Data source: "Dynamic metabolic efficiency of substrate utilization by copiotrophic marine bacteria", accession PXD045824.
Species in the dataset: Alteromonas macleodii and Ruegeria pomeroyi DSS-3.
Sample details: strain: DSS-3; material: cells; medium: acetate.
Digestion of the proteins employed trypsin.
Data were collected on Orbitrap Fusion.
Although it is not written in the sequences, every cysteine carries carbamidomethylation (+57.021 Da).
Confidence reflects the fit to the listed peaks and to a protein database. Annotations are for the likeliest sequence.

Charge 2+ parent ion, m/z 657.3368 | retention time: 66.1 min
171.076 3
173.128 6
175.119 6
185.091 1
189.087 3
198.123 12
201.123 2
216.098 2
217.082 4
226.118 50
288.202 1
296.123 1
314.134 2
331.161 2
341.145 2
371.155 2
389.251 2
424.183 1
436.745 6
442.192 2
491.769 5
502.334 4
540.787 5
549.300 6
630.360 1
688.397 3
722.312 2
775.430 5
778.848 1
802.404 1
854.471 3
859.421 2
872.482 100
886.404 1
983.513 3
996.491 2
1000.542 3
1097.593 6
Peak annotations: y1 +R at 175.119, y2 +L at 288.202, y3 +T at 389.251, y4 +L at 502.334, y6 +GE at 688.397, y7 +S at 775.430, y8 +P at 872.482, y8++ at 436.745, y9 +Q at 1000.542, y10 +P at 1097.593, y10++ at 549.300, b2 +TD at 217.082, b3 +P at 314.134, b4 +Q at 442.192, y8-H2O at 854.471, y9-NH3 at 983.513, y9-H2O++ at 491.769, y10-NH3++ at 540.787, b3-H2O at 296.123, b4-H2O at 424.183, a2 at 189.087, internal PS at 185.091, internal PQ-CO at 198.123, internal PQ at 226.118, internal DPQ at 341.145, internal PSGE at 371.155
Best candidate: TDPQPSGELTLR
Assignment confidence: firm, 99%
Modifications: none; Chemical formula: C55H92N16O21; Theoretical neutral mass: 1312.6623 Da; Precursor error: -2.5 ppm; Backbone bonds with an ion: 9 of 11; Measured neutral mass: 1312.659 Da; Order taken from the database: T1-D2, G7-E8